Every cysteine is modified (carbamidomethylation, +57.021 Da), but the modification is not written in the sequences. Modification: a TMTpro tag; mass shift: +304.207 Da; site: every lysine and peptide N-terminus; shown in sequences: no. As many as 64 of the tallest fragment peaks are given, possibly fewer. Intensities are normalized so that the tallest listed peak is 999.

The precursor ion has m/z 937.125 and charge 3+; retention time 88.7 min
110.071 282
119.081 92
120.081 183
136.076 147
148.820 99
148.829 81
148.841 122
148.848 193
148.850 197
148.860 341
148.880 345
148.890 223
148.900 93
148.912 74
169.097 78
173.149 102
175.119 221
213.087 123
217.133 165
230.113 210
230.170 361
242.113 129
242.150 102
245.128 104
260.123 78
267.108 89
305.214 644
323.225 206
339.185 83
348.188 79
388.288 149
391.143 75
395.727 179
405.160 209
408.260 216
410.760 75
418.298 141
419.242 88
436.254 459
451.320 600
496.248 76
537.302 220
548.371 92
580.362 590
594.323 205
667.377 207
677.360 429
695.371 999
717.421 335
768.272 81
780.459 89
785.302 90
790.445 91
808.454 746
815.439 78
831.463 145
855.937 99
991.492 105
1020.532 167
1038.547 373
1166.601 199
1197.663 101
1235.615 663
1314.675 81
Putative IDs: {"MTGTLETQFTCPFCNHEK": "secure, 99%"}
Chemical formula: C109[13C]14H191N27[15N]4O37S3; Calculated mass: 2808.3530 Da; Matched intensity: 66%; Backbone bonds with an ion: 13 of 17; From protein: Transcription elongation factor 1 homolog (Elof1, P60003); Location: 16-33; Taxon: Mus musculus; Precursor neutral mass: 2808.353 Da; Residues the ladder does not order: E6-T7, F9-C11, P12-F13
Annotation: [(451.320, "y1"), (580.362, "y2"), (717.421, "y3"), (831.463, "y4"), (991.492, "y5"), (496.248, "y5(2+)"), (1235.615, "y7"), (436.254, "b1"), (537.302, "b2"), (594.323, "b3"), (695.371, "b4"), (808.454, "b5"), (1038.547, "b7"), (1166.601, "b8"), (677.360, "b4-H2O"), (790.445, "b5-H2O"), (1020.532, "b7-H2O"), (408.260, "a1"), (667.377, "a4"), (780.459, "a5"), (217.133, "int PF-CO"), (230.113, "int TQ"), (242.113, "int TGT-H2O"), (245.128, "int PF"), (260.123, "int TGT"), (267.108, "int HE"), (405.160, "int CPF"), (785.302, "int PFCNHE"), (110.071, "immonium H"), (120.081, "immonium F"), (305.214, "whole tag")]

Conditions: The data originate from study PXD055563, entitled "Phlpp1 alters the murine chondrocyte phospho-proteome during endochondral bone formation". The biological material was derived from Mus musculus. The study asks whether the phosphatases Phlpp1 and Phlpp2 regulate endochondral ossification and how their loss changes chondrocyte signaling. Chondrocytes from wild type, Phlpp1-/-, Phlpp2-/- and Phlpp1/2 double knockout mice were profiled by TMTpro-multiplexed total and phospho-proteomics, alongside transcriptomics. Conditions of this sample: material: chondrocytes; extract: total protein (unenriched); fraction: 08. The proteins were cleaved with trypsin. Instrument for these spectra: Orbitrap Fusion Lumos.